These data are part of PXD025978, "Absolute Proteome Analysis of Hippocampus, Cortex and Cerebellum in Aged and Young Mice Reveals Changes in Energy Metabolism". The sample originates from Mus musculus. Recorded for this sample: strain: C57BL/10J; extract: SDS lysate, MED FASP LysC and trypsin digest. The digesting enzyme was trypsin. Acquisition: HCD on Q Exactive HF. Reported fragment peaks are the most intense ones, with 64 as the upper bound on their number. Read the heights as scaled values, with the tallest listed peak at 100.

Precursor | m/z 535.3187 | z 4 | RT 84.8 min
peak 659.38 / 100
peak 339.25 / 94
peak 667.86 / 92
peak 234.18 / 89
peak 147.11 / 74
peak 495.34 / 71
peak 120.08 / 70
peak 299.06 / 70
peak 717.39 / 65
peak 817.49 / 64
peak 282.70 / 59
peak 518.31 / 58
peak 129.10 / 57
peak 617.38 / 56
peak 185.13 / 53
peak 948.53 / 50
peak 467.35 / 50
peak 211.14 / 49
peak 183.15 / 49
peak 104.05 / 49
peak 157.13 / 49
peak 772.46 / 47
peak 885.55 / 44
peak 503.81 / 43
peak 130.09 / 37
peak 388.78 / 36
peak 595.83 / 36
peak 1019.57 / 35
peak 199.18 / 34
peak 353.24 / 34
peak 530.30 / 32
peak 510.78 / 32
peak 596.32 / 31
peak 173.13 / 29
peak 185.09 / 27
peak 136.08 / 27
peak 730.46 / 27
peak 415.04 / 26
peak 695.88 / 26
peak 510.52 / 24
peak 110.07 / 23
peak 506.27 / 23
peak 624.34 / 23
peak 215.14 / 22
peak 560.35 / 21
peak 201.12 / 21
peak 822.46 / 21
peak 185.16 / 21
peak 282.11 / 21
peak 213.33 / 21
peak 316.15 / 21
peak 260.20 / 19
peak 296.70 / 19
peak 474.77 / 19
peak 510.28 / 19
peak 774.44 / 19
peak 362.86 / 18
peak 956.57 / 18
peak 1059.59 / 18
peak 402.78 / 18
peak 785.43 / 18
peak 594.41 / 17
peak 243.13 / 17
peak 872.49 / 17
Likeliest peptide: RKPIPLVSDLAMSLVQSRK
Est. probability: 99%
PTMs: none; Molecular formula: C94H168N28O26S; Intensity explained: 41%; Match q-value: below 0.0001; Taxon: Mus musculus; Precursor neutral mass: 2137.246 Da
Marked peaks: 147.11 (y1); 518.31 (y4); 617.38 (y5); 730.46 (y6); 817.49 (y7); 948.53 (y8); 474.77 (y8²⁺); 1019.57 (y9); 510.28 (y9²⁺); 624.34 (y11²⁺); 667.86 (y12²⁺); 717.39 (y13²⁺); 822.46 (y15²⁺); 495.34 (b4); 296.70 (b5²⁺); 353.24 (b6²⁺); 402.78 (b7²⁺); 503.81 (b9²⁺); 560.35 (b10²⁺); 129.10 (y1-H2O); 130.09 (y1-NH3); 467.35 (a4); 316.15 (internal SDL); 104.05 (immonium M)